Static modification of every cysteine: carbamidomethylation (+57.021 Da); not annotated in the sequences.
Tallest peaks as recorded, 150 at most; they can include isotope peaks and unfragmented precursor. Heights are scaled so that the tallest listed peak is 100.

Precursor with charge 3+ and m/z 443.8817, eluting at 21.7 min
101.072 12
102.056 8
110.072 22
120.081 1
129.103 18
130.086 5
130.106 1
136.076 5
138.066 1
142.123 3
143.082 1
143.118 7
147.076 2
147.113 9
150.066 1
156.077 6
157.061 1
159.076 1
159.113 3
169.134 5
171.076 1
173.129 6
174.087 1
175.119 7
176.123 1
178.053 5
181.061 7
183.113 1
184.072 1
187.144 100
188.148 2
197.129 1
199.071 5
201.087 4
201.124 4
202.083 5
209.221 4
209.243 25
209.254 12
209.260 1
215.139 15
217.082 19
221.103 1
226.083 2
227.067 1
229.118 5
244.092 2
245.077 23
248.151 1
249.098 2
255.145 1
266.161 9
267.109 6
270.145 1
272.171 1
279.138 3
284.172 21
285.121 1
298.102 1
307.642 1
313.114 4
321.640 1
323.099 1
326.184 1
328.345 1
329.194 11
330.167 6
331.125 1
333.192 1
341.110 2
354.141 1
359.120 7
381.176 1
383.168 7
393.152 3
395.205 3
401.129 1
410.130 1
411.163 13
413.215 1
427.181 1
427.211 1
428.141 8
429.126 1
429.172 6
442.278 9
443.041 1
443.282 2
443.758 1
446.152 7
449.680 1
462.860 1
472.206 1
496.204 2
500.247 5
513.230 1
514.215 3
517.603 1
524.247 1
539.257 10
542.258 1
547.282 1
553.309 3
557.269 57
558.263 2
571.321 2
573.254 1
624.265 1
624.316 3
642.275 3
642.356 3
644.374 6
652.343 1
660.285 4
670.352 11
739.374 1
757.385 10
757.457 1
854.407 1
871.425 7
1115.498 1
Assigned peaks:
y1	147.113
y2	284.172
y3	413.215
y4	500.247
y5	557.269
y5++	279.138
y6	670.352
y7	757.385
y8	871.425
y10	1115.498
b2	215.139
b3	330.167
b5	573.254
b6	660.285
y1-H2O	129.103
y1-NH3	130.086
y2-H2O	266.161
y3-H2O	395.205
y5-H2O	539.257
y6-H2O	652.343
y7-H2O	739.374
y8-NH3	854.407
y8-H2O++	427.211
b2-H2O	197.129
b6-H2O	642.275
a2	187.144
int(SI-CO)	173.129
int(NS-CO)	174.087
int(SI-H2O)	183.113
int(NS-H2O)	184.072
int(SE-H2O)	199.071
int(SI)	201.124
int(NS)	202.083
int(SE)	217.082
int(EN-H2O)	226.083
int(DE-H2O)	227.067
int(LD)	229.118
int(EN)	244.092
int(DE)	245.077
int(EH-H2O)	249.098
int(EH)	267.109
int(ENS-H2O)	313.114
int(ENS)	331.125
int(DEN-H2O)	341.110
int(SEH)	354.141
int(DEN)	359.120
int(GSEH)	411.163
int(DENS)	446.152
int(LDEN)	472.206
immonium E	102.056
immonium H	110.072
y1-H2O isotope	130.106
a2 isotope	188.148
Call: TLDENSIGSEHK, near certain, 99%
Modifications: none | Formula: C54H88N16O23 | Theoretical neutral mass: 1328.6208 Da | Intensity explained: 68% | Backbone bonds with an ion: 10 of 11 | Measured neutral mass: 1328.623 Da | Specificity: one end was not made by the enzyme

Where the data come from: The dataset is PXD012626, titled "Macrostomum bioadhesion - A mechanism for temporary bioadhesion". In terms of species, the sample is from Macrostomum lignano. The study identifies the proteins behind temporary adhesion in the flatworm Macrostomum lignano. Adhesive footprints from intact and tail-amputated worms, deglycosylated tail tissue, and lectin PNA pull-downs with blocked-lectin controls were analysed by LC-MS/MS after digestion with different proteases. Conditions of this sample: strain: DV1; material: tail tissue; extract: deglycosylated. The digesting enzyme was trypsin. Fragmentation was carried out by HCD, with Q Exactive as the instrument.